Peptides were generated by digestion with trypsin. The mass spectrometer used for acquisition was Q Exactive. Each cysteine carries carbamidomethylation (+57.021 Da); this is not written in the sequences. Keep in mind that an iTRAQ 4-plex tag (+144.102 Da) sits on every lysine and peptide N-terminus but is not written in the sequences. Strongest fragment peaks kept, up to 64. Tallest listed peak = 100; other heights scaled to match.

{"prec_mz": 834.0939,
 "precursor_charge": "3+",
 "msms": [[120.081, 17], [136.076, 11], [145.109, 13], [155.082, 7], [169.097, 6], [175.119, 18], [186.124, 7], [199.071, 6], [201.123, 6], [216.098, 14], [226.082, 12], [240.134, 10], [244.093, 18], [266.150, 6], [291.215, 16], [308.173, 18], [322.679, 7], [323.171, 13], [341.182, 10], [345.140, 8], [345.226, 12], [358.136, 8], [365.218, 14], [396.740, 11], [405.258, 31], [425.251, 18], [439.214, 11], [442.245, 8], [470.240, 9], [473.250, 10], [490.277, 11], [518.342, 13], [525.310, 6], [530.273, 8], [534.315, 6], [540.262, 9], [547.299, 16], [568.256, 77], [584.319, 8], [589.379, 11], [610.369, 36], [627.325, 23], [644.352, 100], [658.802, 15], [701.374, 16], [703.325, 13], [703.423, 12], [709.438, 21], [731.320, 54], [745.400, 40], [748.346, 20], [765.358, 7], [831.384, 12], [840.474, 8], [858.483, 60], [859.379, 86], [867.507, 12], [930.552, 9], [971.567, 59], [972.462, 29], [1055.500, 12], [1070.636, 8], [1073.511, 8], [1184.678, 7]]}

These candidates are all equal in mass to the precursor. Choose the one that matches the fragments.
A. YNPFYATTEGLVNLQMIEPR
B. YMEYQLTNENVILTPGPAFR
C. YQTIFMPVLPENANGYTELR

YMEYQLTNENVILTPGPAFR, listed as B. Match counts for b and y ions: 3 for A, 17 for B and 3 for C.

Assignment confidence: 0.99
Annotated peaks:
m/z 644.352: y6
m/z 859.379: b5
m/z 568.256: b3
m/z 858.483: y8
m/z 971.567: y9
m/z 731.320: b4
m/z 745.400: y7
m/z 972.462: b6
m/z 627.325: y6-NH3
m/z 308.173: b1
m/z 175.119: y1
m/z 244.093: internal NE
m/z 120.081: imm(F)
m/z 547.299: y5
m/z 216.098: internal TN
m/z 145.109: cleaved tag
m/z 323.171: internal PGPA
m/z 703.325: a4
m/z 831.384: a5
m/z 1055.500: b7-H2O
m/z 226.082: internal NE-H2O
m/z 439.214: b2
m/z 490.277: y4
m/z 136.076: imm(Y)
m/z 473.250: y4-NH3
m/z 540.262: a3
m/z 470.240: internal PGPAF
m/z 358.136: internal NEN
m/z 1070.636: y10
m/z 1073.511: b7
m/z 530.273: y5-NH3
m/z 345.140: internal TNE
m/z 840.474: y8-H2O
m/z 322.679: y6^2
m/z 155.082: internal PG
m/z 1184.678: y11
m/z 169.097: internal PA